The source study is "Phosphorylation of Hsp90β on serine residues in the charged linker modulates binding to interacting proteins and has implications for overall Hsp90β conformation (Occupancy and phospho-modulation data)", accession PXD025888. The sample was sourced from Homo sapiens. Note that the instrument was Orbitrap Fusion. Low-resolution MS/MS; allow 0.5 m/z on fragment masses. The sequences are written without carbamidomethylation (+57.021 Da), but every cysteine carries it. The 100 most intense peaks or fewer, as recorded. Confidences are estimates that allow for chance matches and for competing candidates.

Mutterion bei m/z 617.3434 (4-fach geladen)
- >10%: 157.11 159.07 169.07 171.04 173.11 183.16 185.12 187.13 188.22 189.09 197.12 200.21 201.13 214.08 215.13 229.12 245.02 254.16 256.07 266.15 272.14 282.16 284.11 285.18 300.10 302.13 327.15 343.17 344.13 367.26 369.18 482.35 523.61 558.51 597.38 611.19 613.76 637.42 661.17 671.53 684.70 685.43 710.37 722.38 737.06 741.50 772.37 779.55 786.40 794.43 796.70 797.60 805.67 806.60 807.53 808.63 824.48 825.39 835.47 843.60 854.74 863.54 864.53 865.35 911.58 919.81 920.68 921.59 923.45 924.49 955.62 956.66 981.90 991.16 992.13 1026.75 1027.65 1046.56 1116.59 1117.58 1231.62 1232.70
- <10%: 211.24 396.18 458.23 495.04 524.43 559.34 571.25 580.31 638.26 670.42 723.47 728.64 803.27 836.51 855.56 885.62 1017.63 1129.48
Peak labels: 187.13 a2+, 1026.75 y19++, 955.62 y17++, 863.54 y15++, 991.16 y18++, 284.11 b3-H2O+, 215.13 b2+, 919.81 y16++, 824.48 y7+, 197.12 b2-H2O+, 254.16 y2+, 367.26 y3+, 923.45 y8+, 1116.59 y10+, 1231.62 y11+, 482.35 y4+, 684.70 y12++ or y19+++, 741.50 y13++ or b8+, 597.38 y5+, 825.39 y7+ isotope, 710.37 y6+, 1232.70 y11+ isotope, 772.37 b15++, 924.49 y8+ isotope, 1117.58 y10+ isotope, 302.13 b3+, 580.31 y5-NH3+, 458.23 a5+
Candidate sequences:
1) LTSLAAALDENK[Label:13C(6)15N(2)]DGK[Label:13C(6)15N(2)]VNIDDLVK[Label:13C(6)15N(2)] | 99%
Mass error: +0.2 ppm
Explained intensity: 42%
Bond coverage: 16 of 22
Protein match: Mitochondrial proton/calcium exchanger protein (LETM1, O95202)
Observed mass: 2465.344 Da